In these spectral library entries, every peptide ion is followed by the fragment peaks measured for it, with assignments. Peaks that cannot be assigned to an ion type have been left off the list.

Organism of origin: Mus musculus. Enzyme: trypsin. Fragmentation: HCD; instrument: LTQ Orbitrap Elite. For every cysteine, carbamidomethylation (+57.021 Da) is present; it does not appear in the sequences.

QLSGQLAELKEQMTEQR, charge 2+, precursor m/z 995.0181
175.122 : 20.0 y1, 186.090 : 10.0 internal-GQ, 214.158 : 25.1 a2, 242.154 : 18.4 b2, 273.123 : 24.6 internal-SGQ, 303.182 : 31.3 y2, 386.208 : 21.4 b4, 496.258 : 8.6 b5-H2O,
497.242 : 31.3 b5-NH3, 533.276 : 14.6 y4, 610.328 : 22.7 b6-NH3, 664.318 : 14.6 y5, 681.368 : 12.7 b7-NH3, 792.380 : 22.3 y6, 874.450 : 19.3 y15 2+, 921.422 : 34.5 y7,
986.016 : 38.0 p-H2O 2+, 986.512 : 100.0 p-NH3 2+, 1049.518 : 32.7 y8, 1162.604 : 28.8 y9, 1291.651 : 29.1 y10, 1362.687 : 44.0 y11, 1475.770 : 18.0 y12, 1747.886 : 9.1 y15
P(correct): 90%